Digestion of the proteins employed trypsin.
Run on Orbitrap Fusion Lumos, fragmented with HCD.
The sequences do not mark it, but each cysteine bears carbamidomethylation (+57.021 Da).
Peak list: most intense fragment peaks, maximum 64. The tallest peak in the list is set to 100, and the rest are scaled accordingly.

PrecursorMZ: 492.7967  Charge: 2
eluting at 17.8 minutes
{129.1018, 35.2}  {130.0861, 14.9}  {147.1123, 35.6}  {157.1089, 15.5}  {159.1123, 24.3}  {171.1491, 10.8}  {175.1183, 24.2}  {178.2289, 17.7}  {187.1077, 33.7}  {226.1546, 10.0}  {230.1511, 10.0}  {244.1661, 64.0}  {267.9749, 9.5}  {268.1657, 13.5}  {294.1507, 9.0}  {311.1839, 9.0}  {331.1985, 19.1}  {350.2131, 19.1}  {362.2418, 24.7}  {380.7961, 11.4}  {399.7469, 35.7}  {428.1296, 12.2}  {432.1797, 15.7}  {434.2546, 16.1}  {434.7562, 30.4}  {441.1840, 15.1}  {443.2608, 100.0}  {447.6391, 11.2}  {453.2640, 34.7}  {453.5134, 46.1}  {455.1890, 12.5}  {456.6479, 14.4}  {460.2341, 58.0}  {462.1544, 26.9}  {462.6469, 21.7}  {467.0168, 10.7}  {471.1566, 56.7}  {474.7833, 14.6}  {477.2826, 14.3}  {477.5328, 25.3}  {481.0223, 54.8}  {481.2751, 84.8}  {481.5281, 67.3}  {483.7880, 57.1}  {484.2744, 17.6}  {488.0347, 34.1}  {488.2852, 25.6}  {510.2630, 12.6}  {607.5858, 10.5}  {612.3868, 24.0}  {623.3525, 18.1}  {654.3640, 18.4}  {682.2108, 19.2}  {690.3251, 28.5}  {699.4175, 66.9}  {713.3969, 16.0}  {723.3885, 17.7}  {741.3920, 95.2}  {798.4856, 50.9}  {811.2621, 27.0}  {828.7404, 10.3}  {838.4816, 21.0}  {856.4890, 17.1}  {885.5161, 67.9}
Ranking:
  VSVSHISKK | 0.99
PTMs: none | Elemental formula: C43H77N13O13 | Error: +2.5 ppm | Share of listed intensity explained: 38% | Bonds covered: 7 of 8 | Order not shown by the fragments: S7-K8
Fragment assignments: 443.2608 [y8^2+] | 885.5161 [y8] | 699.4175 [y6] | 483.7880 [precursor-18^2+] | 798.4856 [y7] | 399.7469 [y7^2+] | 147.1123 [y1] | 129.1018 [y1-18] | 187.1077 [b2] | 434.7562 [y8-17^2+] | 362.2418 [y3] | 159.1123 [a2] | 612.3868 [y5] | 838.4816 [b8] | 350.2131 [y6^2+] | 623.3525 [b6] | 434.2546 [y8-18^2+] | 130.0861 [y1-17] | 268.1657 [b3-18] | 510.2630 [b5]